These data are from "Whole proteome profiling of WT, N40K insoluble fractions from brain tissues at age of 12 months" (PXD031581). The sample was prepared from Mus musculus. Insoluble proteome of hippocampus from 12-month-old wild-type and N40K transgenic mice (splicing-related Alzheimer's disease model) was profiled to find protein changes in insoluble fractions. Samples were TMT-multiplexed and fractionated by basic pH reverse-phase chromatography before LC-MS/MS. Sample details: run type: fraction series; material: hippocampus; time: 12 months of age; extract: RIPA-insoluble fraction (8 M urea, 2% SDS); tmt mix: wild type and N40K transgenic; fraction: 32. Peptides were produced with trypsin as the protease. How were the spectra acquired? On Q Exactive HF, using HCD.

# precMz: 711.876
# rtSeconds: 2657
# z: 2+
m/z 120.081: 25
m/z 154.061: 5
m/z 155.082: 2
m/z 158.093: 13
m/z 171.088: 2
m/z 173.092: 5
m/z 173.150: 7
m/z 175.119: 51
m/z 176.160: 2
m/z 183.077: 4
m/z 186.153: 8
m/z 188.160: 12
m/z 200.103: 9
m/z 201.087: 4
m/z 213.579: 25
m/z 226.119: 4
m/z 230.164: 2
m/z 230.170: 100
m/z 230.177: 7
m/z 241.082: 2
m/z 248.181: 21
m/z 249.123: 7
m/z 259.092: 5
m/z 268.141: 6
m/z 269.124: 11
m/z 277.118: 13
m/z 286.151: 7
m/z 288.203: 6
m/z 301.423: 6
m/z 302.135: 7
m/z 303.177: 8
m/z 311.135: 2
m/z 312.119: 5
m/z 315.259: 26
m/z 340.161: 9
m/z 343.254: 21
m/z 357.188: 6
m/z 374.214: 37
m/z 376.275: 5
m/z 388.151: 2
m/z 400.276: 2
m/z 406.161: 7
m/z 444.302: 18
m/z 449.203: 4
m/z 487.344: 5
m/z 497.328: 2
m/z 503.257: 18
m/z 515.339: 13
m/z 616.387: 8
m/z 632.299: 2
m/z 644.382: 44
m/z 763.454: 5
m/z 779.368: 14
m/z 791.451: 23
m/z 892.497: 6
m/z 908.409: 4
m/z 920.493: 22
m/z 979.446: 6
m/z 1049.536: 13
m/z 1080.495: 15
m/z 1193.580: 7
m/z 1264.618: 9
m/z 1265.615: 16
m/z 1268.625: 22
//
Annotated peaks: 175.119 y1 | 303.177 y2 | 374.214 y3 | 503.257 y4 | 632.299 y5 | 779.368 y6 | 908.409 y7 | 979.446 y8 | 1080.495 y9 | 343.254 b1 | 444.302 b2 | 515.339 b3 | 644.382 b4 | 791.451 b5 | 920.493 b6 | 1049.536 b7 | 158.093 y1-NH3 | 286.151 y2-NH3 | 357.188 y3-NH3 | 497.328 b3-H2O | 315.259 a1 | 487.344 a3 | 616.387 a4 | 763.454 a5 | 892.497 a6 | 155.082 internal-TA-H2O | 173.092 internal-TA | 183.077 internal-AE-H2O | 200.103 internal-AQ | 201.087 internal-AE | 241.082 internal-EE-H2O | 249.123 internal-EF-CO | 259.092 internal-EE | 277.118 internal-EF | 302.135 internal-TAE | 388.151 internal-EFE-H2O | 406.161 internal-EFE | 449.203 internal-TAEF | 120.081 Imm-F | 230.170 intact tag
Shortlist: {"[TMT6plex]-LTAEFEEAQR": "99%"}
Modifications: a TMT 6/10/11-plex tag on the N-terminus; Calculated mass: 1421.7353 Da; Matched intensity: 74%; Bond coverage: 9 of 9; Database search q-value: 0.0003; Protein: Ribosome-binding protein 1 (Rrbp1, Q99PL5); Location: 1506-1515; Neutral mass: 1421.737 Da; Order not shown by the fragments: none